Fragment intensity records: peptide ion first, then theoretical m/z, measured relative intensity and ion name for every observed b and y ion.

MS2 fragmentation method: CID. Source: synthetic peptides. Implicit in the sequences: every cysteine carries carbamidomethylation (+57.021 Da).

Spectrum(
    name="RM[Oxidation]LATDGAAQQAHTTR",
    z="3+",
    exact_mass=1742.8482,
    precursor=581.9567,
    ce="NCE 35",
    mzs=[257.640, 276.167, 293.159, 377.214, 381.184, 417.228, 421.217, 452.221, 456.736, 488.265, 492.254, 514.273, 516.251, 520.765, 585.310, 615.798, 684.328, 704.340, 713.369, 720.863, 734.852, 761.361, 785.376, 794.381, 832.398, 841.427, 903.435, 912.465, 1031.494, 1230.590],
    intensities=[143, 214, 71, 643, 71, 500, 71, 357, 500, 286, 143, 1000, 214, 1000, 357, 214, 428, 571, 1000, 71, 286, 428, 214, 214, 929, 500, 571, 214, 214, 143],
    ion=["y4^2", "y2", "y5^2", "y3", "b7^2", "b3", "y7^2", "b9^2", "y8^2", "b4", "y9^2", "y4", "b10^2", "y10^2", "y5", "b12^2", "b13^2", "b6", "y6", "y14^2", "b14^2", "b7", "b15^2", "y15^2", "b8", "y7", "b9", "y8", "b10", "b12"]
)

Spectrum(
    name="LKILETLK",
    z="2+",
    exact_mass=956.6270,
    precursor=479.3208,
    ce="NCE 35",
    mzs=[147.113, 242.186, 355.270, 361.245, 422.779, 468.354, 490.287, 597.397, 603.371, 698.445, 716.455, 811.529, 844.550],
    intensities=[10, 210, 110, 60, 230, 30, 40, 30, 270, 30, 1000, 40, 20],
    ion=["y1", "b2", "b3", "y3", "y7^2", "b4", "y4", "b5", "y5", "b6", "y6", "b7", "y7"]
)

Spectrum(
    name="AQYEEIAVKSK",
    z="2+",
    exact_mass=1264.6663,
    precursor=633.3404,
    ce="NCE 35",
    mzs=[200.103, 234.145, 362.240, 363.166, 492.209, 516.772, 532.345, 560.288, 597.822, 621.251, 645.429, 734.336, 904.441, 1032.536, 1066.578, 1119.568],
    intensities=[120, 110, 90, 10, 20, 30, 80, 10, 220, 30, 10, 10, 150, 160, 1000, 80],
    ion=["b2", "y2", "y3", "b3", "b4", "b9^2", "y5", "b10^2", "y10^2", "b5", "y6", "b6", "b8", "b9", "y9", "b10"]
)

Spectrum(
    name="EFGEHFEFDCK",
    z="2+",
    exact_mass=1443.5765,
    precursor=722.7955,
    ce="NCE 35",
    mzs=[307.143, 422.170, 491.708, 569.239, 584.740, 600.241, 658.274, 698.281, 747.310, 845.350, 876.352, 982.409, 1023.421, 1138.448, 1168.473, 1298.478],
    intensities=[1000, 133, 267, 267, 400, 133, 467, 267, 133, 533, 200, 400, 133, 933, 133, 133],
    ion=["y2", "y3", "y7^2", "y4", "y9^2", "b5", "y10^2", "y5", "b6", "y6", "b7", "y7", "b8", "b9", "y9", "b10"]
)